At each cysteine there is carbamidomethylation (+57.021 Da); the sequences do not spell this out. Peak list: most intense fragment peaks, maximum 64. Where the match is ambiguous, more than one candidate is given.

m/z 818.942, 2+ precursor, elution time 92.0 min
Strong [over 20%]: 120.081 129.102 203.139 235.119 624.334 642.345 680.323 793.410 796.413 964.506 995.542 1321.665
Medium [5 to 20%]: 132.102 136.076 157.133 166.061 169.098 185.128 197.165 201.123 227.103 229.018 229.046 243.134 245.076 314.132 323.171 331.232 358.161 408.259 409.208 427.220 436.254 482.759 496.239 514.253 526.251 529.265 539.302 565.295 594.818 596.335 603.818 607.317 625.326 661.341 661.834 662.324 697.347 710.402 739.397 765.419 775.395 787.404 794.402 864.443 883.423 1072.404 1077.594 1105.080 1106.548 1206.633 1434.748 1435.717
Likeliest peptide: KSPESLPGPALEDIAI
Confidence: 99%
Mods: none; Elemental formula: C73H121N17O25; Share of listed intensity explained: 54%; Backbone bonds with an ion: 10 of 15; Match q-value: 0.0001; Protein match: Microtubule-associated protein 1A (MAP1A, P78559); Residues: 1325-1340; Measured neutral mass: 1635.869 Da; Stretches of unproven order: K1-S5, P9-A10
Labelled peaks: 132.102 -> y1, 169.098 -> PA internal, 185.128 -> y2-H2O, 201.123 -> SL internal, 203.139 -> y2, 227.103 -> PE internal, 243.134 -> LE internal, 245.076 -> ED internal, 314.132 -> SPE internal, 323.171 -> PGPA internal, 358.161 -> LED internal, 427.220 -> PESL internal, 436.254 -> PGPAL internal, 482.759 -> b10^2+, 526.251 -> PALED internal, 529.265 -> b5, 539.302 -> b11^2+, 565.295 -> PGPALE internal, 594.818 -> b12-H2O^2+, 603.818 -> b12^2+, 624.334 -> b6-H2O, 625.326 -> b6-NH3, 642.345 -> b6, 661.341 -> b13^2+, 739.397 -> b7, 796.413 -> b8, 964.506 -> b10, 995.542 -> y10, 1077.594 -> b11, 1206.633 -> b12, 1321.665 -> b13, 1434.748 -> b14

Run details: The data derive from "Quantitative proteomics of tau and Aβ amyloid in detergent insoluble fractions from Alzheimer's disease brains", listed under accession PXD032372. The sample comes from Homo sapiens. Experimental condition: material: frontal cortex; clinical group: Alzheimer's disease. Proteins were cut into peptides with Lys-N. MS/MS on Orbitrap Eclipse, fragmentation by HCD.